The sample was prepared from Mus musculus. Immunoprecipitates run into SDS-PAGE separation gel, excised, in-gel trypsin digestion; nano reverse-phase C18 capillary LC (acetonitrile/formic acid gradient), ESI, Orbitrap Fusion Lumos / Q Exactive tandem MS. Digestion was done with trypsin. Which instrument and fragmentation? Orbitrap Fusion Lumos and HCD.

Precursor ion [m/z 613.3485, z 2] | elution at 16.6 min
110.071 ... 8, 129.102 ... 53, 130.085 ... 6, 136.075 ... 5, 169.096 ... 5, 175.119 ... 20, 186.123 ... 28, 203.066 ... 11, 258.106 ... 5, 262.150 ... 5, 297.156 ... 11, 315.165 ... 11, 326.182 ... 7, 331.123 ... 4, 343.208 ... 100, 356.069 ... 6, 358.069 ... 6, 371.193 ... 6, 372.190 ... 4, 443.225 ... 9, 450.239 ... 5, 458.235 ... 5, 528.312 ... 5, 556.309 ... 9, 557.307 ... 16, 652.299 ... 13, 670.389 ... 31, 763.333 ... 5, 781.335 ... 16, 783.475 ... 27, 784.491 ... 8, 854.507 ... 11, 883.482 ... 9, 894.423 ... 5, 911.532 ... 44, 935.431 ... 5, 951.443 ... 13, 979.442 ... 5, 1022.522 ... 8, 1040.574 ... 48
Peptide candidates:
1. GKEGAIIVDPAR, 99%
PTMs: none; Theoretical neutral mass: 1224.6826 Da; Precursor error: -0.2 ppm; Matched intensity: 68%; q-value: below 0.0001; Protein match: Protein unc-45 homolog A (Unc45a, Q99KD5); Location: 278-289; Taxon: Mus musculus; Neutral mass: 1224.682 Da; Residues whose order the peaks leave open: G1-K2, P10-A11
Assigned peaks:
169.096 b_2-NH3
175.119 y_1
186.123 b_2
258.106 int(EGA)
297.156 b_3-H2O
315.165 b_3
326.182 y_3-NH3
343.208 y_3
371.193 int(EGAI)
372.190 b_4
443.225 b_5
458.235 y_4
528.312 a_6
556.309 b_6
557.307 y_5
670.389 y_6
783.475 y_7
854.507 y_8
883.482 b_9
911.532 y_9
1040.574 y_10